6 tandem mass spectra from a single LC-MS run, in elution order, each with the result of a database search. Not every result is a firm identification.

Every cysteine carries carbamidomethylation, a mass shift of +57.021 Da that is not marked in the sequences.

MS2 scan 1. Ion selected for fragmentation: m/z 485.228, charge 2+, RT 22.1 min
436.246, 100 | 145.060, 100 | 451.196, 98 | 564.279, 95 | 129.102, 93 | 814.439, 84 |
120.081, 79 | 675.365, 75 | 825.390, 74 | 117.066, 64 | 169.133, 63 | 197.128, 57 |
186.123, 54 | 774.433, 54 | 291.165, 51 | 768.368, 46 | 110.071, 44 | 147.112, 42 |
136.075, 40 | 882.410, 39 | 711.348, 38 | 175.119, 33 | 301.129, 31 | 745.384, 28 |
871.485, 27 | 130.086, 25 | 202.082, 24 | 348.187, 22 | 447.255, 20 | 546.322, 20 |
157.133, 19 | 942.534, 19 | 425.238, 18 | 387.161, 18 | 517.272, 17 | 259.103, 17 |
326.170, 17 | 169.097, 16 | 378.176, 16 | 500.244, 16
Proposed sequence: SGGGFLCGSK
Estimated confidence: 0.99
Source protein: MAGUK p55 subfamily member 6-like isoform X1 (LOC116295784, A0A6P8HW41) | Order not fixed by the main ion series: G8-S9
Peak assignments: 117.066 [a2]; 120.081 [Imm-F]; 129.102 [y1-H2O]; 130.086 [y1-NH3]; 145.060 [b2]; 147.112 [y1]; 202.082 [b3]; 259.103 [b4]; 291.165 [y3]; 451.196 [y4]; 564.279 [y5]; 711.348 [y6]; 768.368 [y7]; 825.390 [y8]; 882.410 [y9]

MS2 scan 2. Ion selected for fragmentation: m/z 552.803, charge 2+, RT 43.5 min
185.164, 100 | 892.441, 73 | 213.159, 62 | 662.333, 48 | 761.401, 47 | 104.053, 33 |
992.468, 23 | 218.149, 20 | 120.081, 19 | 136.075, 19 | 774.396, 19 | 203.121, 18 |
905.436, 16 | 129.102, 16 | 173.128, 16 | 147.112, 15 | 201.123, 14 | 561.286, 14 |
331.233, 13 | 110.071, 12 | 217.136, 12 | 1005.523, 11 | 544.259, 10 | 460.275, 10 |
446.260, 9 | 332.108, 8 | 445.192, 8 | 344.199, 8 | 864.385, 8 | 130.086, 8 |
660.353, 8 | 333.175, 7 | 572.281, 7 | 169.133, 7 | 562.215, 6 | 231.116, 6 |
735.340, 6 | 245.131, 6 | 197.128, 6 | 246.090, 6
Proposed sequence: VLMVSDELAK
Estimated confidence: 0.99
Source protein: Spectrin alpha chain, non-erythrocytic 1-like (LOC116308157, A0A6P8J9G7) | Order not fixed by the main ion series: S5-D6
Peak assignments: 104.053 [Imm-M]; 129.102 [y1-H2O]; 130.086 [y1-NH3]; 147.112 [y1]; 185.164 [a2]; 201.123 [y2-NH3]; 203.121 [internal MV-CO]; 213.159 [b2]; 217.136 [internal LM-CO]; 218.149 [y2]; 231.116 [internal MV]; 245.131 [internal LM]; 331.233 [y3]; 332.108 [internal SDE]; 344.199 [b3]; 445.192 [internal SDEL]; 460.275 [y4]; 662.333 [y6]; 761.401 [y7]; 892.441 [y8]; 1005.523 [y9]
Further peaks fit a co-eluting peptide: LSMNVDLDAK [z=2] - 333.175 [y3]; 446.260 [y4]; 561.286 [y5]; 660.353 [y6]; 774.396 [y7]; 905.436 [y8]; 992.468 [y9]

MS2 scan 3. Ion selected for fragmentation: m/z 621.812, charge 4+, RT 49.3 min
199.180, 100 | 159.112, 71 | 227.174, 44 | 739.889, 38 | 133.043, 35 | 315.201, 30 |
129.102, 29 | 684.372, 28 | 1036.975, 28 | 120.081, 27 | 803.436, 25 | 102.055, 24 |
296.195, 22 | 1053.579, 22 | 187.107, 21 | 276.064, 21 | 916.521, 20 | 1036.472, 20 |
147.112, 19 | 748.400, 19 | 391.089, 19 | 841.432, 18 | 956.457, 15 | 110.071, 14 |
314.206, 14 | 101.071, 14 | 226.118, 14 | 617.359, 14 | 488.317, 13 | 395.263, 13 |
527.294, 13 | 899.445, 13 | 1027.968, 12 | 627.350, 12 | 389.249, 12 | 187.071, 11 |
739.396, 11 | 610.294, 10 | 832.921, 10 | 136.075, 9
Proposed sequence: IISVCDDGEQNSIHLWEVNKK
Estimated confidence: 0.99
Source protein: Lethal(2) giant larvae protein homolog 1-like isoform X1 (LOC116296285, A0A6P8I5D4) | Order not fixed by the main ion series: G8-E9, S12-I13, N19-K20
Peak assignments: 101.071 [Imm-Q]; 102.055 [Imm-E]; 110.071 [Imm-H]; 129.102 [y1-H2O]; 133.043 [Imm-C(cam)]; 147.112 [y1]; 159.112 [internal SV-CO]; 187.071 [internal GE]; 187.107 [internal SV]; 199.180 [a2]; 227.174 [b2]; 276.064 [internal CD]; 296.195 [b3-H2O]; 314.206 [b3]; 389.249 [y3]; 391.089 [internal CDD]; 395.263 [b4-H2O]; 488.317 [y4]; 527.294 [y8++]; 617.359 [y5]; 627.350 [y10++]; 684.372 [y11++]; 739.396 [y12-H2O++]; 739.889 [y12-NH3++]; 748.400 [y12++]; 803.436 [y6]; 832.921 [y14-NH3++]; 841.432 [y14++]; 916.521 [y7]; 956.457 [y16++]; 1027.968 [y17-NH3++]; 1036.472 [y17++]; 1036.975 [y17++ isotope]; 1053.579 [y8]

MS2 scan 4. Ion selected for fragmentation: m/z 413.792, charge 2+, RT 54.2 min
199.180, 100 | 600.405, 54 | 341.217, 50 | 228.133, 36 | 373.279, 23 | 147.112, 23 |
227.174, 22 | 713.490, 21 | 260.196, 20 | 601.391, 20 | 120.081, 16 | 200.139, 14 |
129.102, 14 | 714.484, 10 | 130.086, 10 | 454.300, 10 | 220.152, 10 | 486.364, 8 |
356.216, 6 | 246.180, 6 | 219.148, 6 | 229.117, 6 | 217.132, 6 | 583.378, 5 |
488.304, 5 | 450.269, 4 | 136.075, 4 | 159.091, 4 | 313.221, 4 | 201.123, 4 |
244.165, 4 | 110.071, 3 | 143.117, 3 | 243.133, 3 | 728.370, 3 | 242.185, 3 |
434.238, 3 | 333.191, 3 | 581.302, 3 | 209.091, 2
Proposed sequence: ILNLLLK
Estimated confidence: 0.50
Other contenders: ILNLILK (0.50)
The sequence fits with Ile and with Leu.
Peak assignments (best match): 129.102 [y1-H2O]; 130.086 [y1-NH3]; 147.112 [y1]; 199.180 [a2]; 200.139 [internal LN-CO]; 227.174 [b2]; 228.133 [internal LN]; 242.185 [y2-H2O]; 260.196 [y2]; 313.221 [a3]; 341.217 [b3]; 373.279 [y3]; 454.300 [b4]; 486.364 [y4]; 583.378 [y5-NH3]; 600.405 [y5]; 713.490 [y6]

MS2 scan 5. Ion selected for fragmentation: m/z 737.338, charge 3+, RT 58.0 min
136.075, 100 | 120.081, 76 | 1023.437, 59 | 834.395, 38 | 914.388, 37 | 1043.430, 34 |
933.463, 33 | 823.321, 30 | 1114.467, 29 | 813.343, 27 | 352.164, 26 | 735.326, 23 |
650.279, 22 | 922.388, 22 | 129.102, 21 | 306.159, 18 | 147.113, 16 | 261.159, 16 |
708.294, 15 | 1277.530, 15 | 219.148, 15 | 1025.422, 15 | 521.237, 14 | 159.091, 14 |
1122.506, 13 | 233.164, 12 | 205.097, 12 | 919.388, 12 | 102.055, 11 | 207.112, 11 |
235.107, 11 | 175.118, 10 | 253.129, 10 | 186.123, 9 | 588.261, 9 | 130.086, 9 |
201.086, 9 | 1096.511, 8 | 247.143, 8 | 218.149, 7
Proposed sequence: GKSEGEFVVYAETYENEMK
Estimated confidence: 0.99
Source protein: Myoferlin-like isoform X1 (LOC116291256, A0A6P8HCV5) | Order not fixed by the main ion series: G1-K2, S3-E6, N16-M18
Peak assignments: 102.055 [Imm-E]; 120.081 [Imm-F]; 129.102 [y1-H2O]; 130.086 [y1-NH3]; 136.075 [Imm-Y]; 147.113 [y1]; 186.123 [b2]; 201.086 [internal AE]; 207.112 [internal YA-CO]; 219.148 [internal FV-CO]; 235.107 [internal YA]; 247.143 [internal FV]; 521.237 [y4]; 588.261 [b6]; 650.279 [y5]; 735.326 [b7]; 813.343 [y6]; 834.395 [b8]; 914.388 [y7]; 933.463 [b9]; 1023.437 [b18-H2O++]; 1025.422 [y8-H2O]; 1043.430 [y8]; 1114.467 [y9]; 1277.530 [y10]

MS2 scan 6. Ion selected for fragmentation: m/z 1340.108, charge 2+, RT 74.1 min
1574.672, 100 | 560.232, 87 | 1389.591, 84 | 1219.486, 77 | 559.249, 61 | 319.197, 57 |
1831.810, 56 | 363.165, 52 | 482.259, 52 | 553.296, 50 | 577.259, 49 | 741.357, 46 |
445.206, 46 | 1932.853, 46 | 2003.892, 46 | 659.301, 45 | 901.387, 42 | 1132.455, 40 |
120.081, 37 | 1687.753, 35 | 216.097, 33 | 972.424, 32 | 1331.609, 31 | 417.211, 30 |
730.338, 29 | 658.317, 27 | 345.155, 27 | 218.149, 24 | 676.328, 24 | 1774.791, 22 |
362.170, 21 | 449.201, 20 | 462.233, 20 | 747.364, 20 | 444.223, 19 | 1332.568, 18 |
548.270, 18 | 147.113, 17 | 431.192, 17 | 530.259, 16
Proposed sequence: QSFVDVATGSLGQGLSCACGMAYTAK
Estimated confidence: 0.90
Source protein: transketolase (LOC116305455, A0A6P8IW28) | Order not fixed by the main ion series: Q1-S2, G12-Q13, G20-M21
Peak assignments: 120.081 [Imm-F]; 147.113 [y1]; 216.097 [b2]; 218.149 [y2]; 319.197 [y3]; 345.155 [b3-H2O]; 362.170 [internal FVD]; 363.165 [b3]; 444.223 [b4-H2O]; 445.206 [b4-NH3]; 449.201 [internal SFVD]; 462.233 [b4]; 482.259 [y4]; 553.296 [y5]; 559.249 [b5-H2O]; 560.232 [b5-NH3]; 577.259 [b5]; 658.317 [b6-H2O]; 659.301 [b6-NH3]; 676.328 [b6]; 730.338 [b7-NH3]; 741.357 [y7]; 747.364 [b7]; 901.387 [y8]; 972.424 [y9]; 1132.455 [y10]; 1219.486 [y11]; 1332.568 [y12]; 1389.591 [y13]; 1574.672 [y15]; 1687.753 [y16]; 1774.791 [y17]; 1831.810 [y18]; 1932.853 [y19]; 2003.892 [y20]

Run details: Sampled organism(s): Actinia fragacea. Sample conditions: material: nematocysts; extract: SDT buffer protein extract, trypsin digest. The protein sample was treated with trypsin for digestion. Instrument | Q Exactive HF.